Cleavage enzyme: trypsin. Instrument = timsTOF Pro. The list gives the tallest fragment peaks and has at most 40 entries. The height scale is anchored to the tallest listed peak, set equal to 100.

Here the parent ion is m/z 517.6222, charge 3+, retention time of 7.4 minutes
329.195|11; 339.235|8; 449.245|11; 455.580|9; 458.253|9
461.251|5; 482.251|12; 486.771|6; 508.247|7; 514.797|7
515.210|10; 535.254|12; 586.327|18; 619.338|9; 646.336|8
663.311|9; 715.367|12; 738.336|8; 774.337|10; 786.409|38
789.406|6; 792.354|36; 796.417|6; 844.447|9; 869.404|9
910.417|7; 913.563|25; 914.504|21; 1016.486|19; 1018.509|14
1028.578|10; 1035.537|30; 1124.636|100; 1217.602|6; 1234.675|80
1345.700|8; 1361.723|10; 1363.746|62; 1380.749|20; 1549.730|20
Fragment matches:
329.195: y3 +PGR
586.327: y5 +EK
715.367: y6 +E
786.409: y7 +A
914.504: y8 +K
1124.636: y10 +PI
1380.749: y12 +QQ
449.245: y8-17(2+)
1234.675: y11-18
1363.746: y12-17
339.235: PIK internal
Ranking:
* AVQQPIKAEEKPGR, probability 99%
Formula: C67H115N21O21; Theoretical neutral mass: 1549.8576 Da; Mass error: -8.3 ppm; Matched intensity: 53%; Cleavages seen: 7 of 13; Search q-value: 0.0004; Residues the ladder does not order: A1-V2, P5-I6, E10-K11, P12-R14